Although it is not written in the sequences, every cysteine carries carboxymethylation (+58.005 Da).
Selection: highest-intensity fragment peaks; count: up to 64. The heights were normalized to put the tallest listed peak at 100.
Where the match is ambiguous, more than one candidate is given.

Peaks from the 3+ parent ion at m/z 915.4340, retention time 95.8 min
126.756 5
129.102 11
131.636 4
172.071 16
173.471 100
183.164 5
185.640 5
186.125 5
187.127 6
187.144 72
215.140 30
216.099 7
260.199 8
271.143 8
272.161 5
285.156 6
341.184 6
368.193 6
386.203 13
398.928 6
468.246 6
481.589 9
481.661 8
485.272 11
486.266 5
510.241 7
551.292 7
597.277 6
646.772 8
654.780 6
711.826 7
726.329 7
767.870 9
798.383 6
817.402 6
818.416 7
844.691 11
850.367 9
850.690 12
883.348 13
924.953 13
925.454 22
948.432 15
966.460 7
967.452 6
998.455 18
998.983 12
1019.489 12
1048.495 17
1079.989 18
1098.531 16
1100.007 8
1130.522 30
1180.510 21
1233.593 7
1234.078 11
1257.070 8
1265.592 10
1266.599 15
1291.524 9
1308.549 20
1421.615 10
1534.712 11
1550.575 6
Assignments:
172.071	internal-GN
187.144	a2
215.140	b2
216.099	internal-SQ
271.143	internal-GNV
272.161	b3
285.156	internal-LGN
368.193	b4-18
386.203	b4
468.246	b5-17
485.272	b5
510.241	y9(2+)
654.780	y11(2+)
767.870	y13(2+)
817.402	y14(2+)
924.953	y16(2+)
925.454	y16(2+)+i
948.432	y8
966.460	y17-64(2+)
998.455	y17(2+)
1019.489	y9
1079.989	y18(2+)
1130.522	y19(2+)
1180.510	y10
1257.070	y22-17(2+)
1265.592	y22(2+)
1291.524	y11-17
1308.549	y11
1421.615	y12
1534.712	y13
Suggested sequence: TLGNVTYM[Oxidation]SQVLIQCAGSEEKNER, probability 99%
Modifications: oxidation on M8 | Formula: C113H186N32O43S2 | Monoisotopic mass: 2743.2793 Da | Precursor error: +0.3 ppm | Explained intensity: 53% | Bond coverage: 14 of 23 | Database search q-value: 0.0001 | Protein's organism: Homo sapiens

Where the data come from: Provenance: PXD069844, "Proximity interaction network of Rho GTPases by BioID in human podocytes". Species of origin: Homo sapiens. Experimental condition: material: immortalized podocytes, streptavidin pulldown; treatment: BioID bait Rac1; genotype: nucleotide-free mutant. Protein cleavage by trypsin. Note that the instrument was Orbitrap Fusion.